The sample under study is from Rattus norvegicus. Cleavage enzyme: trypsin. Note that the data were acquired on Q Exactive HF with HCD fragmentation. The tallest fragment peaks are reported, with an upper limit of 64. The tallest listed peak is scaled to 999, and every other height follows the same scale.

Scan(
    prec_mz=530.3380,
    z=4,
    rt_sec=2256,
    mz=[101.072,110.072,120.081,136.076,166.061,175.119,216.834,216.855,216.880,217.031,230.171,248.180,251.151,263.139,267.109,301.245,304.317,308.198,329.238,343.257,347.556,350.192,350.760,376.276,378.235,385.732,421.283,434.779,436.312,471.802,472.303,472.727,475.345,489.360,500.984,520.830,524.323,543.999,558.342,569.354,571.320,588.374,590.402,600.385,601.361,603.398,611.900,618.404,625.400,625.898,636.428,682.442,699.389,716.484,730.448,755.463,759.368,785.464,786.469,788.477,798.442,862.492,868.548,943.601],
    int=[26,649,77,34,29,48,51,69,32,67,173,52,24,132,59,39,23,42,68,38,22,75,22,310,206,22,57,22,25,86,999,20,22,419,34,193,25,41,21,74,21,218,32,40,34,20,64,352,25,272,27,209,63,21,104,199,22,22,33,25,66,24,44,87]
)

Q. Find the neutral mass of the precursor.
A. Mass (neutral) 2117.323 Da, computed as (m/z − 1.00728) × 4.

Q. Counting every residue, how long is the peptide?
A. Peptide length = 12 residues.

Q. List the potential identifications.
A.
1. [TMT6plex]-LK[TMT6plex]QDPPIIHELK[TMT6plex]: near certain

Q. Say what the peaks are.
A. y1 at 376.276, y2 at 489.360, y3 at 618.404, y4 at 755.463, y4^2 at 378.235, y5 at 868.548, y5^2 at 434.779, y8^2 at 588.374, b1 at 343.257, b2^2 at 350.760, b4 at 943.601, b4^2 at 472.303, b5^2 at 520.830, b6^2 at 569.354, b7^2 at 625.898, b8^2 at 682.442, b9^3 at 500.984, b10^3 at 543.999, internal IH at 251.151, internal HE at 267.109, internal PPI at 308.198, internal PPII at 421.283, internal PPIIH at 558.342, immonium Q at 101.072, immonium H at 110.072, tag ion at 230.171

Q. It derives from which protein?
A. DnaJ (Hsp40) homolog, subfamily B, member 4 (Dnajb4, A0A9K3Y755), residues 154 to 165.